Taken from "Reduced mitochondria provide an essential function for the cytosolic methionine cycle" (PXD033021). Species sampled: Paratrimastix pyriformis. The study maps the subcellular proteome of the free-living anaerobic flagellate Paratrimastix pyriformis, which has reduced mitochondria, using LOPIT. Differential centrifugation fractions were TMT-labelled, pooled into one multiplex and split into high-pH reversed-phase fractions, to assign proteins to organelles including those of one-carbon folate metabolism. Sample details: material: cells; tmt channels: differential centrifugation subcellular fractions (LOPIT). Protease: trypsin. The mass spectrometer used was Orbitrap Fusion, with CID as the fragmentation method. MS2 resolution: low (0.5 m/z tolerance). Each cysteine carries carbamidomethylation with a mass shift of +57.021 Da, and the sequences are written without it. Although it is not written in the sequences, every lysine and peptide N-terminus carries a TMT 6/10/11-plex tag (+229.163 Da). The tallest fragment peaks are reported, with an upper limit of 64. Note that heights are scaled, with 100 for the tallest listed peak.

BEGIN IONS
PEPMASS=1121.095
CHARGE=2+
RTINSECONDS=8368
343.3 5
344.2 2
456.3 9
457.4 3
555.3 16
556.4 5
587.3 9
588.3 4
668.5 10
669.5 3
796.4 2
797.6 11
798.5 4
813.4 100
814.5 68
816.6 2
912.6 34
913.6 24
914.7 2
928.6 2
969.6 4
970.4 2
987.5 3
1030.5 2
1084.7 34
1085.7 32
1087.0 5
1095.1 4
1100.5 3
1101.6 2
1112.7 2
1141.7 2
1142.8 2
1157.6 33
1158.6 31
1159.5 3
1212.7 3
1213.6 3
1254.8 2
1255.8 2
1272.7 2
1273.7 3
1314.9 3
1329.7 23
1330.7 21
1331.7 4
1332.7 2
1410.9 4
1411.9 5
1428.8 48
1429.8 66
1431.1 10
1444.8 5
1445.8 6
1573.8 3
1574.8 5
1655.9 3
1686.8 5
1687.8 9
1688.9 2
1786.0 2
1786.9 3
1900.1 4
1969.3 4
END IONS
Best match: LLVLEDGN[Deamidated]GATDPEALEVR - confident
Modified residues: deamidation on N8 | Calculated monoisotopic mass: 2240.1739 Da | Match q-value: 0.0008 | From protein: DOMON domain-containing protein (PAPYR_83, A0ABQ8UWN4) | Residues: 192-210 | Protein's organism: Paratrimastix pyriformis | Precursor neutral mass: 2240.175 Da
Peak identities: y5 at 587.3; y7 +PE at 813.4; y8 +D at 928.6; y10 +AT at 1100.5; y11 +G at 1157.6; y12 +N[Deamidated] at 1272.7; y13 +G at 1329.7; y14 +D at 1444.8; y15 +E at 1573.8; y16 +L at 1686.8; y17 +V at 1786.0; b1 +L at 343.3; b2 +L at 456.3; b3 +V at 555.3; b4 +L at 668.5; b5 +E at 797.6; b6 +D at 912.6; b7 +G at 969.6; b8 +N[Deamidated] at 1084.7; b9 +G at 1141.7; b10 +A at 1212.7; b12 +TD at 1428.8; y7-NH3 at 796.4; b12-H2O at 1410.9; b2 isotope at 457.4; b3 isotope at 556.4; y5 isotope at 588.3; b4 isotope at 669.5; b5 isotope at 798.5; y7 isotope at 814.5; b6 isotope at 913.6; b7 isotope at 970.4; y10 isotope at 1101.6; b9 isotope at 1142.8; y13 isotope at 1330.7